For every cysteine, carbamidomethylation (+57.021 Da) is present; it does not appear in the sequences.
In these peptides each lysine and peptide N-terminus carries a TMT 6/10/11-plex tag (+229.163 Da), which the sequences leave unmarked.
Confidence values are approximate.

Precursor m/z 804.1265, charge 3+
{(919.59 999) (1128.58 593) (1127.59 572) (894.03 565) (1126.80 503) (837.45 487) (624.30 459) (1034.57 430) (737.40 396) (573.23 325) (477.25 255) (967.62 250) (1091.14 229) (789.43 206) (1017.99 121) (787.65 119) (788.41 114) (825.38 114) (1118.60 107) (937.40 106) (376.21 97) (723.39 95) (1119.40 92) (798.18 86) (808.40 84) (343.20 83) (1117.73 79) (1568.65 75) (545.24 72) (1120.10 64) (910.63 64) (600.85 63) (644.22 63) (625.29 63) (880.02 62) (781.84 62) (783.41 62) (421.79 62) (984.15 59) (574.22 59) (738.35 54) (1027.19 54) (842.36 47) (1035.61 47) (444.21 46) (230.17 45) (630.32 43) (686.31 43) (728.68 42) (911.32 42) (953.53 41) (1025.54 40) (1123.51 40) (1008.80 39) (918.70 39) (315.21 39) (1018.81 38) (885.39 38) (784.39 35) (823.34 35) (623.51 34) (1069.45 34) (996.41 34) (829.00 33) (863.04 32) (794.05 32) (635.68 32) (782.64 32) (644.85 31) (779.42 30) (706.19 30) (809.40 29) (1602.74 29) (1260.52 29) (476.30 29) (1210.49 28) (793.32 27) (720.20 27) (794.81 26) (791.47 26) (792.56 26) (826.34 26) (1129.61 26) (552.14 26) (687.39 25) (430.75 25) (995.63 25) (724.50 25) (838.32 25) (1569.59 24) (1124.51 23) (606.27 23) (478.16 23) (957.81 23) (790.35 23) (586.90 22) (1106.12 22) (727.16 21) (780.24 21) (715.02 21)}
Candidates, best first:
1. ITELRPFNSWEALFTK: secure
Chemical formula: C108[13C]8H178N24[15N]2O29
Calculated monoisotopic mass: 2409.3462 Da
Mass error: +4.7 ppm
Bonds covered: 13 of 15
Protein: SWI/SNF-related matrix-associated actin-dependent regulator of chromatin subfamily A containing DEAD/H box 1 (SMARCAD1, Q9H4L7)
Residues: 415-430
Precursor neutral mass: 2409.358 Da
Order not shown by the fragments: P6-N8
Identified fragments:
315.21: a1
343.20: b1
376.21: y1
444.21: b2
477.25: y2
478.16: y2 iso1
545.24: a3
573.23: b3
574.22: b3 iso1
600.85: b8^2
624.30: y3
625.29: y3 iso1
686.31: b4
737.40: y4
738.35: y4 iso1
798.18: precursor-H2O^3
808.40: y5
809.40: y5 iso1
825.38: b5-NH3
826.34: b5-NH3 iso1
837.45: b12^2
842.36: b5
863.04: y12^2
894.03: b13^2
919.59: y13^2
937.40: y6
967.62: b14^2
984.15: y14^2
1017.99: b15^2
1034.57: y15^2
1123.51: y7
1124.51: y7 iso1
1568.65: y11
1569.59: y11 iso1
1602.74: b11

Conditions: The sample was prepared from Homo sapiens. Sample conditions: material: cultured cells (cell lysate); medium: RPMI with 10% FBS. Protein digestion was performed with trypsin. Which instrument and fragmentation? Orbitrap Fusion Lumos and CID. Expect fragment mass errors of up to 0.5 m/z.